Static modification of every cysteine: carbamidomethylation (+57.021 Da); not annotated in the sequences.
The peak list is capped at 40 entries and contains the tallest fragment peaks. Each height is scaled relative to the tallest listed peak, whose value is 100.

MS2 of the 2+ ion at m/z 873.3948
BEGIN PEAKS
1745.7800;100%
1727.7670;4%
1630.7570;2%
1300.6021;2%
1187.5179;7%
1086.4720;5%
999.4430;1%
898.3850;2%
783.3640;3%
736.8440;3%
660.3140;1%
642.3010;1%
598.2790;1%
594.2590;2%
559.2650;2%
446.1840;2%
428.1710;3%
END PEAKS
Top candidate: DSATAITSTDGEHLGDR
ID confidence: 99%
Competing matches: none in contention
Calculated mass: 1744.7864 Da
Error: -6.5 ppm
Intensity explained: 96%
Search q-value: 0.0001
Protein match: Uncharacterized protein (PDIGIT_LOCUS15501, A0A9W4UWN1)
Protein positions: 112-128
Measured neutral mass: 1744.775 Da
Order not fixed by the main ion series: S2-A3, T4-A5, G11-R17
Fragment assignments:
BEGIN PEAKS
1745.7800;100% parent
1727.7670;4% unassigned
1630.7570;2% y16
1300.6021;2% y12
1187.5179;7% y11
1086.4720;5% y10
999.4430;1% y9
898.3850;2% y8
783.3640;3% y7
736.8440;3% y14^2
660.3140;1% b7
642.3010;1% b7-H2O
598.2790;1% unassigned
594.2590;2% y11^2
559.2650;2% b6
446.1840;2% b5
428.1710;3% b5-H2O
END PEAKS

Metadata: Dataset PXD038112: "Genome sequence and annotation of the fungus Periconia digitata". The material is from Periconia digitata. Conditions of this sample: strain: Y3 (CNCM I-4278); material: mycelium. The digest was prepared with trypsin. Instrument for these spectra: timsTOF Pro.